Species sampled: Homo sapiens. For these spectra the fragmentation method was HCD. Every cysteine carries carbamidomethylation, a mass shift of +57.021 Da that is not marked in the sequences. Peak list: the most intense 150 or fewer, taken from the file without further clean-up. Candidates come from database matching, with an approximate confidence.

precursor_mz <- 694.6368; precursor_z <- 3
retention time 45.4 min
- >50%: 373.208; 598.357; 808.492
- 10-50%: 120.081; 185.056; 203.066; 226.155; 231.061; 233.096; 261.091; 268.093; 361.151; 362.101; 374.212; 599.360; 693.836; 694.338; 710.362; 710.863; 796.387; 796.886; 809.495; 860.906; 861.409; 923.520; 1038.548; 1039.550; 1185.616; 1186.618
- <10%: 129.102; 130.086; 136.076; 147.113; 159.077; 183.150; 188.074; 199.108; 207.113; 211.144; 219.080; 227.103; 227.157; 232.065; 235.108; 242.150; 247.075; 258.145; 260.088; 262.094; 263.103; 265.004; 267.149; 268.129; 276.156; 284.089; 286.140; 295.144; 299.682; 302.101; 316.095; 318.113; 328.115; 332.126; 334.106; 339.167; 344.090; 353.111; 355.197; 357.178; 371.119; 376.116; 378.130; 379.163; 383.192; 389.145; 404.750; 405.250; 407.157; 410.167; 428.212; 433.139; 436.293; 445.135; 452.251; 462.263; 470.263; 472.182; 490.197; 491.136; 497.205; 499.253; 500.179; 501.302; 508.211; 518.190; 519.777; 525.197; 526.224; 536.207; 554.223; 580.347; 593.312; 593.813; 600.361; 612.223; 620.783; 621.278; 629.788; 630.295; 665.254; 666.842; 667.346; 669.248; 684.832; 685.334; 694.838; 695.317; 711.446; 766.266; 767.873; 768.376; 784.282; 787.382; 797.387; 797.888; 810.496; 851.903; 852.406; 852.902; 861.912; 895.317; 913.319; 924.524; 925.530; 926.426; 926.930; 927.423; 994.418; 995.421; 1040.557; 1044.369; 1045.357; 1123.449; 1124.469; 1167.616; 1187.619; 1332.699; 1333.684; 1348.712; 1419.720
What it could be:
1) DDMEGDSFFDDPIPKPEK | high
Elemental formula: C91H132N20O34S
Calculated monoisotopic mass: 2080.8936 Da
Intensity explained: 78%
Taxon: Homo sapiens
Neutral mass: 2080.889 Da
Stretches of unproven order: none
Peak labels:
* 120.081 = imm. F
* 129.102 = y1-H2O
* 130.086 = y1-NH3
* 147.113 = y1
* 183.150 = internal PI-CO
* 199.108 = internal PE-CO
* 203.066 = a2
* 207.113 = internal SF-CO
* 211.144 = internal PI
* 219.080 = internal DM-CO
* 226.155 = internal PK
* 227.103 = internal PE
* 227.157 = internal PK isotope
* 231.061 = b2
* 232.065 = b2 isotope
* 233.096 = internal ME-CO
* 235.108 = internal SF
* 242.150 = y4-H2O++
* 247.075 = internal DM
* 258.145 = y2-H2O
* 260.088 = internal GDS
* 261.091 = internal ME
* 262.094 = internal ME isotope
* 263.103 = internal FD
* 267.149 = internal FF-CO
* 276.156 = y2
* 284.089 = internal EGD-H2O
* 295.144 = internal FF
* 299.682 = y5++
* 302.101 = internal EGD
* 318.113 = internal MEG
* 328.115 = internal DDP
* 334.106 = a3
* 344.090 = b3-H2O
* 355.197 = y3-H2O
* 362.101 = b3
* 373.208 = y3
* 374.212 = y3 isotope
* 376.116 = internal DME
* 378.130 = internal FDD
* 404.750 = y7++
* 405.250 = y7++ isotope
* 407.157 = internal GDSF
* 433.139 = internal DMEG
* 436.293 = internal PIPK
* 452.251 = internal PKPE
* 462.263 = y8++
* 497.205 = internal DSFF
* 501.302 = y4
* 519.777 = y9++
* 525.197 = internal FFDD
* 580.347 = y5-H2O
* 593.312 = y10++
* 593.813 = y10++ isotope
* 598.357 = y5
* 599.360 = y5 isotope
* 600.361 = y5 2nd isotope
* 666.842 = y11++
* 667.346 = y11++ isotope
* 710.362 = y12++
* 710.863 = y12++ isotope
* 711.446 = y6
* 767.873 = y13++
* 768.376 = y13++ isotope
* 787.382 = y14-H2O++
* 796.387 = y14++
* 796.886 = y14++ isotope
* 797.387 = y14++ 2nd isotope
* 797.888 = y14++ 3rd isotope
* 808.492 = y7
* 809.495 = y7 isotope
* 810.496 = y7 2nd isotope
* 851.903 = y15-H2O++
* 852.406 = y15-H2O++ isotope
* 852.902 = y15-H2O++ 2nd isotope
* 860.906 = y15++
* 861.409 = y15++ isotope
* 861.912 = y15++ 2nd isotope
* 923.520 = y8
* 924.524 = y8 isotope
* 925.530 = y8 2nd isotope
* 926.426 = y16++
* 926.930 = y16++ isotope
* 927.423 = y16++ 2nd isotope
* 1038.548 = y9
* 1039.550 = y9 isotope
* 1040.557 = y9 2nd isotope
* 1044.369 = b9
* 1167.616 = y10-H2O
* 1185.616 = y10
* 1186.618 = y10 isotope
* 1187.619 = y10 2nd isotope
* 1419.720 = y12